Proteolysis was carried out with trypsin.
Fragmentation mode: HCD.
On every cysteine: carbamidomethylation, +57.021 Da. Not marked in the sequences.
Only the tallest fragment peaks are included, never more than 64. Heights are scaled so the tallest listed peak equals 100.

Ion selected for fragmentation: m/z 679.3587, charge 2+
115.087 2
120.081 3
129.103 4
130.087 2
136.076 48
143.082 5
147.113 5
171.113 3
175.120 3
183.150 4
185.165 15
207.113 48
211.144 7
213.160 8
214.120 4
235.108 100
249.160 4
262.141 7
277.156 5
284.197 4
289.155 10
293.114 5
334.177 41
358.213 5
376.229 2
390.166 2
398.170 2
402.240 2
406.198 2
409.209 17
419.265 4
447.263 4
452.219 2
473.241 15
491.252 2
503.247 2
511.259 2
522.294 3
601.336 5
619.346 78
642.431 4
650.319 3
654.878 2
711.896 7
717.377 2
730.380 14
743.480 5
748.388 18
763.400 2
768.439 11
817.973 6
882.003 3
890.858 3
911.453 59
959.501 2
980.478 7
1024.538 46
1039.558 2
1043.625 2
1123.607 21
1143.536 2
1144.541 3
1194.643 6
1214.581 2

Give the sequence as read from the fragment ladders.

Precursor: m/z 679.3587; charge: 2+; neutral mass: 1356.703 Da.

y ladder, starting at 19.018 for water plus a proton, read from the C-terminus:
y1 147.113: +128.095 = K
y2 262.141: +115.028 = D
y3 409.209: +147.068 = F
y4 522.294: +113.085 = L/I
y5 619.346: +97.052 = P
y6 748.388: +129.042 = a mass that would fit E
y7 911.453: +163.065 = Y
y8 1024.538: +113.085 = L/I
y9 1123.607: +99.069 = V
y10 1194.643: +71.036 = A
Last y -> MH+ (whole peptide): 163.07 = Y

Beginning at a proton (1.007), read the b ions from the N-terminus:
b2 235.108: +234.101 = maybe A + Y, or F + S, or H + P; order not shown
b3 334.177: +99.069 = V
b4 447.263: +113.086 = L/I

Reading, N- to C-terminus: YAVLY[129.042]PLFDK (unresolved stretches are given as masses). Read L as L or I.

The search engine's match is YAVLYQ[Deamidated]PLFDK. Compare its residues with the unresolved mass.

The gap of 129.042 is Q[Deamidated], calculated 129.043.
Peptide mass: 1356.697 Da (calculated).

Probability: 99%
Fragment ions: 147.113 [y1], 262.141 [y2], 409.209 [y3], 522.294 [y4], 619.346 [y5], 748.388 [y6], 911.453 [y7], 1024.538 [y8], 1123.607 [y9], 1194.643 [y10], 235.108 [b2], 334.177 [b3], 447.263 [b4], 129.103 [y1-H2O], 130.087 [y1-NH3], 601.336 [y5-H2O], 730.380 [y6-H2O], 207.113 [a2], 419.265 [a4], 171.113 [int AV], 183.150 [int PL-CO], 185.165 [int VL-CO], 211.144 [int PL], 213.160 [int VL], 249.160 [int LY-CO], 277.156 [int LY], 284.197 [int AVL], 293.114 [int YQ[Deamidated]], 358.213 [int PLF], 390.166 [int YQ[Deamidated]P], 406.198 [int LYQ[Deamidated]], 473.241 [int PLFD], 120.081 [F immonium], 136.076 [Y immonium]